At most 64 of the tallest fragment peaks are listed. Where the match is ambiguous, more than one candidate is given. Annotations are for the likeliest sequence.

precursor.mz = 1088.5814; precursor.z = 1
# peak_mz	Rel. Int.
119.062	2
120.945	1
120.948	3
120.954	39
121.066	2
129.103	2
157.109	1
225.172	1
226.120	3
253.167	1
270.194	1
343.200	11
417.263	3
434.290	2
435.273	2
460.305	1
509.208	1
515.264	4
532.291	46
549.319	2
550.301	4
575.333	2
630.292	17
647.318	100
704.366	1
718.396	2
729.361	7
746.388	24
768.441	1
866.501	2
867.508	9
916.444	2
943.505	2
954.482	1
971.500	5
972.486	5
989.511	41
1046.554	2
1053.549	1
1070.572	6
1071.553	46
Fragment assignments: 343.200 y3, 270.194 b2, 417.263 b3, 532.291 b4, 647.318 b5, 746.388 b6, 971.500 b8, 515.264 b4-NH3, 630.292 b5-NH3, 729.361 b6-NH3, 954.482 b8-NH3, 718.396 a6, 943.505 a8, 1070.572 parent-H2O, 1071.553 parent-NH3, 226.120 PQ internal
Best candidate: RLFDDVPQV - 99%
Modified residues: none
Formula: C49H77N13O15
Calculated mass: 1087.5662 Da
Matched intensity: 68%
Bonds covered: 6 of 8
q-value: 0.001
Species: Homo sapiens

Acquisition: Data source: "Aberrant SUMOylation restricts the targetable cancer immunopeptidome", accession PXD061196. Sampled organism(s): Homo sapiens. Sample conditions: strain: Karpas-1106P; material: cells (cell line); health: primary mediastinal large B-cell lymphoma; extract: HLA class-I bound peptides (W6/32 immunopurification). No protease was used to prepare these peptides. Measured on Q Exactive (HCD).